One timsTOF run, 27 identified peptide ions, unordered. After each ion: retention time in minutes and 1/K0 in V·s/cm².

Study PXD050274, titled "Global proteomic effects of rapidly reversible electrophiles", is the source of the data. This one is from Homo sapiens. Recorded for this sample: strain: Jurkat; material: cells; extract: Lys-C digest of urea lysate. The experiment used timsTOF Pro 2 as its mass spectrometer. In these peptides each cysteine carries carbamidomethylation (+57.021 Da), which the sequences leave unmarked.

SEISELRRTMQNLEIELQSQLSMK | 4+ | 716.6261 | 49.9 min | 0.903
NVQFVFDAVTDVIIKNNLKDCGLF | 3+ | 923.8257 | 55.1 min | 1.009
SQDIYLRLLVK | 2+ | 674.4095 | 36.0 min | 0.998
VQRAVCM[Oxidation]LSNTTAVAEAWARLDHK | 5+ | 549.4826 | 34.1 min | 0.832
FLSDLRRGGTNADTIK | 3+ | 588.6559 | 23.7 min | 0.888
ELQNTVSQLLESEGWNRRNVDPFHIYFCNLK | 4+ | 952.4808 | 45.5 min | 1.006
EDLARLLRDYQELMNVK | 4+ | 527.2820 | 45.4 min | 0.795
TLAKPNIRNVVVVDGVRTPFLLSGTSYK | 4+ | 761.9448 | 36.6 min | 1.025
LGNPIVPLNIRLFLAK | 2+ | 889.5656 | 45.9 min | 1.161
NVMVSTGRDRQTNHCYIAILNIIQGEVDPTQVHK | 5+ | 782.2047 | 40.2 min | 1.010
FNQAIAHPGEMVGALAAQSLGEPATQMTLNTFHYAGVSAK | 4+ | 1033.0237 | 44.1 min | 1.210
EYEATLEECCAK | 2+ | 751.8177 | 22.9 min | 0.995
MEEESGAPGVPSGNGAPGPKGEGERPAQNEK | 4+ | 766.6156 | 19.7 min | 1.006
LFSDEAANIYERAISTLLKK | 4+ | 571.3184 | 48.0 min | 0.824
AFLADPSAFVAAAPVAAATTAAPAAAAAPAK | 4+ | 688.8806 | 44.2 min | 1.037
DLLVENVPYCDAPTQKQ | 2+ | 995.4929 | 33.9 min | 1.164
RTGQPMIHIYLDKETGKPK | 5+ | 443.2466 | 23.3 min | 0.780
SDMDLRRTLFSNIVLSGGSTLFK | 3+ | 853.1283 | 46.1 min | 0.991
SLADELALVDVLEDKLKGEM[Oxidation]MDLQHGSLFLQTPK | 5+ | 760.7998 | 56.6 min | 0.958
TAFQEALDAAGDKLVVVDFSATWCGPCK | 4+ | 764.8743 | 47.3 min | 1.003
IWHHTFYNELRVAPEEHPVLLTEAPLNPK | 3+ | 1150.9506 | 34.3 min | 1.155
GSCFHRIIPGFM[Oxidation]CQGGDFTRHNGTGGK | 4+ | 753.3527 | 25.9 min | 0.958
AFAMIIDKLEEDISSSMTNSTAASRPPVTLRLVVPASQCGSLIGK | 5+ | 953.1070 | 50.6 min | 1.127
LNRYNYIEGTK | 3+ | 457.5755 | 21.3 min | 0.730
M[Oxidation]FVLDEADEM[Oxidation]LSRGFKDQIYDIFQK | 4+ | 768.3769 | 45.1 min | 0.942
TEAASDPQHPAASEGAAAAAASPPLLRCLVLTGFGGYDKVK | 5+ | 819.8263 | 42.6 min | 1.080
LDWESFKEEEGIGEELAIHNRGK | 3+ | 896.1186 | 36.2 min | 1.122